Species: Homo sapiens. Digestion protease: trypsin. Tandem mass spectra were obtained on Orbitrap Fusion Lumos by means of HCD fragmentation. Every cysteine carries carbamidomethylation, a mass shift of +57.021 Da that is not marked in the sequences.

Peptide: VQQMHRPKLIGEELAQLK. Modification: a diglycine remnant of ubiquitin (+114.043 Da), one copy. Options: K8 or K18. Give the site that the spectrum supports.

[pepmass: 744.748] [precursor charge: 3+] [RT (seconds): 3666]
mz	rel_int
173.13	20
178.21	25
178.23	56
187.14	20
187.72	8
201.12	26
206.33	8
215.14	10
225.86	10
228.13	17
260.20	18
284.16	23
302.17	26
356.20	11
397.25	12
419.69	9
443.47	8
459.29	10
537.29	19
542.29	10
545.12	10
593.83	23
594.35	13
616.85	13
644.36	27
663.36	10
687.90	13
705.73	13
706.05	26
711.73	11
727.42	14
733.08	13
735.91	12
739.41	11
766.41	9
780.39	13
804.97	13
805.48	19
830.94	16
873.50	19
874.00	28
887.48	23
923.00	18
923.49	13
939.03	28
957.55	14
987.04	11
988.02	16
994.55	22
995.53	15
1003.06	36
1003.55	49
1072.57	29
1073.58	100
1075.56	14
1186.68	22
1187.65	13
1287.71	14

The peptide is VQQMHRPK[GG]LIGEELAQLK, with the modification on K8. A fit to y2 at 260.20, y8 at 887.48 and b15^2+ at 923.00 is obtained with K8 and not with K18.

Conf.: 99%
Labelled peaks: 1003.55 y16^2+ M+1 | 1003.06 y16^2+ | 874.00 y14^2+ M+1 | 939.03 y15^2+ | 887.48 y8 | 994.55 y16-17^2+ | 873.50 y14^2+ | 805.48 y13^2+ M+1 | 260.20 y2 | 923.00 b15^2+ | 228.13 b2 | 830.94 b13^2+ | 780.39 b6 | 804.97 y13^2+ | 616.85 b9^2+ | 356.20 b3 | 459.29 y4 | 766.41 b12^2+